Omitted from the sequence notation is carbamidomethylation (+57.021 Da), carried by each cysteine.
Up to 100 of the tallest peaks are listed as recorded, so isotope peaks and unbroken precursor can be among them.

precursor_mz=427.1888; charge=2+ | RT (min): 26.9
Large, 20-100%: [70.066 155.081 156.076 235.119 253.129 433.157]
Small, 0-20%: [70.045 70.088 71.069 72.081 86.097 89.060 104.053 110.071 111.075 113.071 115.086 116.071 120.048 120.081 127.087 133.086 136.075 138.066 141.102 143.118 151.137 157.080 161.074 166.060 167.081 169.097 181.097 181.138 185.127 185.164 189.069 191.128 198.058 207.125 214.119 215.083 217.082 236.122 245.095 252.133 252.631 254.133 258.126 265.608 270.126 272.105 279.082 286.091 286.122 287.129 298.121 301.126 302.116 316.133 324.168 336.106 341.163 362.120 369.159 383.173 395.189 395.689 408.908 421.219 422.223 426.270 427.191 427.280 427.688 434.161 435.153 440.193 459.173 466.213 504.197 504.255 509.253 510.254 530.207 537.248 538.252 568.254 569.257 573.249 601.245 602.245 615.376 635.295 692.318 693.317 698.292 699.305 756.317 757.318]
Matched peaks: 70.066 imm P | 253.129 y2 | 156.076 y1 | 155.081 b2 | 433.157 b4 | 235.119 y2-H2O | 110.071 imm H | 421.219 y4 | 286.122 b3 | 692.318 y7-CH4SO | 537.248 b6-CH4SO | 427.191 precursor++ | 104.053 imm M | 127.087 a2 | 601.245 b6 | 254.133 y2 isotope | 369.159 b4-CH4SO | 395.189 precursor-CH4SO++ | 756.317 y7 | 434.161 b4 isotope | 245.095 int(M(ox)P) | 504.255 y5-CH4SO | 71.069 imm P isotope | 324.168 y3 | 336.106 int(GMM(ox)) | 316.133 int(M(ox)PA) | 422.223 y4 isotope | 568.254 y5 | 530.207 b5 | 258.126 a3 | 466.213 b5-CH4SO | 757.318 y7 isotope | 427.688 precursor++ isotope | 236.122 y2-H2O isotope | 693.317 y7-CH4SO isotope | 279.082 int(MM(ox)) | 169.097 int(PA) | 395.689 precursor-CH4SO++ isotope | 189.069 int(GM) | 635.295 y6-CH4SO | 538.252 b6-CH4SO isotope | 698.292 b7 | 157.080 y1 isotope | 602.245 b6 isotope | 141.102 int(PA-CO) | 161.074 int(GM-CO) | 138.066 y1-H2O | 573.249 a6 | 111.075 imm H isotope | 569.257 y5 isotope
Candidate: PGMM(ox)PAPH (high, 98%)
Modifications: oxidation on M4
Chemical formula: C36H56N10O10S2
Mass error: +1.0 ppm
Explained intensity: 87%
Bonds covered: 7 of 7
Taxon: Homo sapiens
Measured neutral mass: 852.363 Da
Residues whose order the peaks leave open: none

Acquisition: Sampled organism(s): Homo sapiens. The sample: material: cultured cells; fraction: HILIC fraction 6. Precursors were fragmented using HCD.